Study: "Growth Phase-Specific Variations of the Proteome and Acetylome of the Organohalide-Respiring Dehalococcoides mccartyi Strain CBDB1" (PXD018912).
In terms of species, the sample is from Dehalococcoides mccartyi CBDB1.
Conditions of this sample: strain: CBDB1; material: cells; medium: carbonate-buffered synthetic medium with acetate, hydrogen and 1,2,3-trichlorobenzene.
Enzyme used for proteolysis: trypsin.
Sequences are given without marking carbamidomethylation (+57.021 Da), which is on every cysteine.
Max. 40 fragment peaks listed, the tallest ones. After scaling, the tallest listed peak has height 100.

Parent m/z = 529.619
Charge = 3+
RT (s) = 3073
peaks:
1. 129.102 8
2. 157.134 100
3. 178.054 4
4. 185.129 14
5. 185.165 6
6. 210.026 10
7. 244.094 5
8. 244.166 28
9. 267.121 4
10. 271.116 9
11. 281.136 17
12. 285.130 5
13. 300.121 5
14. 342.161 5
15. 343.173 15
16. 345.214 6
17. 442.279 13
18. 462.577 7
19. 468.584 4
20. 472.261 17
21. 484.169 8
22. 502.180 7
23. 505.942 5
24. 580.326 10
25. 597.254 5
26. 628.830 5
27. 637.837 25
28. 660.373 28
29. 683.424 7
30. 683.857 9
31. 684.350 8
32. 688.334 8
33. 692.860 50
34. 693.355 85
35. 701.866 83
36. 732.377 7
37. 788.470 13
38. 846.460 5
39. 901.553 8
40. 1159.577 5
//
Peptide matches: {"AIQDEEIKPFATPK": "very strong"}
Elemental formula: C72H115N17O23; Explained intensity: 74%; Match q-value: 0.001; Species: Dehalococcoides mccartyi
Assigned peaks: 129.102: y1-H2O, 157.134: a2, 185.129: b2, 244.094: internal-QD, 244.166: y2, 345.214: y3, 442.279: y8-H2O^2, 502.180: internal-QDEE, 505.942: y13^3, 580.326: y10^2, 628.830: y11-H2O^2, 637.837: y11^2, 660.373: y6, 692.860: y12-H2O^2, 693.355: y12-NH3^2, 701.866: y12^2, 788.470: y7, 901.553: y8